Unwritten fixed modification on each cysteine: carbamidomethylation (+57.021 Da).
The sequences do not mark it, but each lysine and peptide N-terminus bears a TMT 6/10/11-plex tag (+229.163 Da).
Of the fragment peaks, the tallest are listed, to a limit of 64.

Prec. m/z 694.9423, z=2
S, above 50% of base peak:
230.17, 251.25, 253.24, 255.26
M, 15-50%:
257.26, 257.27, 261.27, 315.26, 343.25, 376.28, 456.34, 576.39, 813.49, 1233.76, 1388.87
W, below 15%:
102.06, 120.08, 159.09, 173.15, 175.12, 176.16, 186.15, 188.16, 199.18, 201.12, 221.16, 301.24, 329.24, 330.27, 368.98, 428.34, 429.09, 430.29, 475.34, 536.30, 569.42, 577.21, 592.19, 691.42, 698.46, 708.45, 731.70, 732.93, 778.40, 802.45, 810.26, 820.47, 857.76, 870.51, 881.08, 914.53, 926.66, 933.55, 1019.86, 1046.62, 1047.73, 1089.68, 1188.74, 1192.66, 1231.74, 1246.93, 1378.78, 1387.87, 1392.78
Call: LLLEDTVK 99%
Modified residues: only the fixed ones
Theoretical neutral mass: 1387.8692 Da
Precursor error: +0.6 ppm
Matched intensity: 45%
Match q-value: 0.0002
Order not fixed by the main ion series: none
Interpreted peaks: y1 (376.28), y2 (475.34), y3 (576.39), y4 (691.42), y5 (820.47), y6 (933.55), y7 (1046.62), b1 (343.25), b2 (456.34), b3 (569.42), b4 (698.46), b5 (813.49), b6 (914.53), y5-H2O (802.45), a1 (315.26), a2 (428.34), p (1388.87), Imm-E (102.06), intact tag (230.17)

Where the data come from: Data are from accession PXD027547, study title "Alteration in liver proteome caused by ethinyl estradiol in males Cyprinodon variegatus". Material from Cyprinodon variegatus was analysed. Sample details: run type: fraction series; material: liver; sex: male; TMT mix: 5 ethinyl estradiol 100 ng/L pools and 5 solvent control (DMSO) pools; time: 7 days exposure. Peptides were generated by digestion with trypsin. These spectra were measured on LTQ Orbitrap Elite.